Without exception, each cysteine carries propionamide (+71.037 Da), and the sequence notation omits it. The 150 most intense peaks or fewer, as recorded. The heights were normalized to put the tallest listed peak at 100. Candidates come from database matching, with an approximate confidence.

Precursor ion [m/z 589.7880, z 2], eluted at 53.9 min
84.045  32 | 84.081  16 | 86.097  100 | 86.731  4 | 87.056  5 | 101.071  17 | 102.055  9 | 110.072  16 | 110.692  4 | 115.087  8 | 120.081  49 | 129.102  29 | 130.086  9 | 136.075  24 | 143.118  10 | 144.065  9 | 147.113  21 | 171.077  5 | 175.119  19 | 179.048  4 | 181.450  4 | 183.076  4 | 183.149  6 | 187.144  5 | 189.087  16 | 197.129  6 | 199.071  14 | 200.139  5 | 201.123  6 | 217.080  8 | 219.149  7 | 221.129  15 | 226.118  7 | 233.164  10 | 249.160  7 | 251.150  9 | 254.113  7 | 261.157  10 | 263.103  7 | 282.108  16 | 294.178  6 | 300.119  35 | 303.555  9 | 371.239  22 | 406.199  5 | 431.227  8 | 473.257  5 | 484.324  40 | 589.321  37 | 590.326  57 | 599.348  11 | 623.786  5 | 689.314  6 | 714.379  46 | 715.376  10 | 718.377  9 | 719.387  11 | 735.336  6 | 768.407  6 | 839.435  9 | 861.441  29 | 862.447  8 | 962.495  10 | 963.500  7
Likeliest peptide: DTTFN[+0.9840]DIPVR (confidence 0.99)
Theoretical neutral mass: 1177.5615 Da | Mass error: -0.1 ppm | Explained intensity: 47% | Backbone bonds with an ion: 7 of 9 | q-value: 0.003 | Precursor neutral mass: 1177.561 Da | Residues whose order the peaks leave open: D1-T2, P8-V9
Peaks accounted for: 86.10 -> imm(L/I), 120.08 -> imm(F), 175.12 -> y1+, 189.09 -> a2+, 197.13 -> internal PV, 199.07 -> b2-H2O+, 217.08 -> b2+, 263.10 -> internal FN[+0.9840], 300.12 -> b3-H2O+, 371.24 -> y3+, 431.23 -> y7++, 484.32 -> y4+, 599.35 -> y5+, 714.38 -> y6+, 715.38 -> y6+ isotope, 861.44 -> y7+, 862.45 -> y7+ isotope, 962.50 -> y8+, 963.50 -> y8+ isotope

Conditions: This sample is of Bos taurus origin. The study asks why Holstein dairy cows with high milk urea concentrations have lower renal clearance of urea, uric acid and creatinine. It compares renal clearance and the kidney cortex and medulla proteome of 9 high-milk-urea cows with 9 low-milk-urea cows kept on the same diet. Conditions of this sample: strain: German Holstein; material: kidney cortex and medulla; medium: total mixed ration, 15% crude protein. Digestion protease: trypsin. Mass spectrometer used: Q Exactive HF.